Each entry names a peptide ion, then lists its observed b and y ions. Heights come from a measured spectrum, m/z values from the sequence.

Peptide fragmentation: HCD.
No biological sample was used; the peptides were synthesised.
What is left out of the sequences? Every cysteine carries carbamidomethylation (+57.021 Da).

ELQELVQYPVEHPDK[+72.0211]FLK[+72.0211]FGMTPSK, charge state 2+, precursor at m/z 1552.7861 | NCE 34
147.113,13 = y1 / 234.145,21 = y2
243.134,13 = b2 / 331.198,100 = y3
371.193,80 = b3 / 432.245,26 = y4
500.235,62 = b4 / 613.319,47 = b5
620.307,29 = y6 / 712.388,41 = b6
767.376,26 = y7 / 840.446,13 = b7
967.492,27 = y8 / 1003.509,24 = b8
1051.535,15 = y17++ / 1427.760,20 = y11
1542.787,14 = y12 / 1639.840,35 = y13

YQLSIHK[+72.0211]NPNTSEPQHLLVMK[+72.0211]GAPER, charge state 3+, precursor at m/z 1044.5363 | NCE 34
175.119,63 = y1 / 292.129,76 = b2
401.214,24 = y3 / 405.213,14 = b3
492.245,10 = b4 / 529.273,34 = y5
661.866,10 = y11++ / 729.389,29 = y6
742.388,23 = b6 / 774.422,35 = y13++
860.429,57 = y7 / 942.504,26 = b7
959.498,70 = y8 / 973.971,18 = b16++
1030.513,22 = b17++ / 1038.531,45 = y18++
1056.547,31 = b8 / 1072.582,100 = y9
1087.055,10 = b18++ / 1095.552,13 = y19++
1185.666,84 = y10 / 1195.610,16 = y20++
1264.140,18 = y21++ / 1322.725,38 = y11
1547.836,50 = y13 / 1584.765,19 = b13
1864.959,9 = y16

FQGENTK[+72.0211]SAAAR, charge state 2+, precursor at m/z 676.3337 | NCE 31
175.119,13 = y1 / 246.156,10 = y2
276.134,46 = b2 / 317.193,11 = y3
333.156,12 = b3 / 338.193,1 = y6++
388.230,11 = y4 / 388.717,1 = y7++
439.206,1 = b7++ / 445.738,1 = y8++
462.198,3 = b4 / 475.262,29 = y5
482.722,1 = b8++ / 510.259,1 = y9++
538.770,1 = y10++ / 576.241,1 = b5
602.799,3 = y11++ / 675.378,23 = y6
776.426,17 = y7 / 877.405,1 = b7
890.469,28 = y8 / 964.437,1 = b8
1019.512,8 = y9 / 1035.474,1 = b9
1076.533,100 = y10 / 1106.511,1 = b10
1204.592,1 = y11

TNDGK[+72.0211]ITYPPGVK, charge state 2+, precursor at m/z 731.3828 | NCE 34
147.113,59 = y1 / 216.098,16 = b2
246.181,25 = y2 / 303.203,3 = y3
331.125,6 = b3 / 388.146,4 = b4
400.255,15 = y4 / 497.308,100 = y5
588.262,4 = b5 / 660.372,19 = y6
761.419,26 = y7 / 874.503,31 = y8
1074.619,4 = y9 / 1131.641,7 = y10
1246.668,7 = y11

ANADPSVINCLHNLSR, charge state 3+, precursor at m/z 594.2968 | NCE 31
175.119,55 = y1 / 186.087,97 = b2
257.124,36 = b3 / 262.151,100 = y2
372.151,11 = b4 / 450.229,3 = y7++
507.251,9 = y8++ / 556.236,2 = b6
563.793,33 = y9++ / 613.327,24 = y10++
626.337,34 = y5 / 656.843,11 = y11++
705.370,46 = y12++ / 739.421,16 = y6
760.370,15 = b14++ / 762.883,9 = y13++
798.402,42 = y14++ / 899.452,9 = y7
1013.495,35 = y8 / 1126.579,21 = y9
1312.679,1 = y11 / 1409.732,3 = y12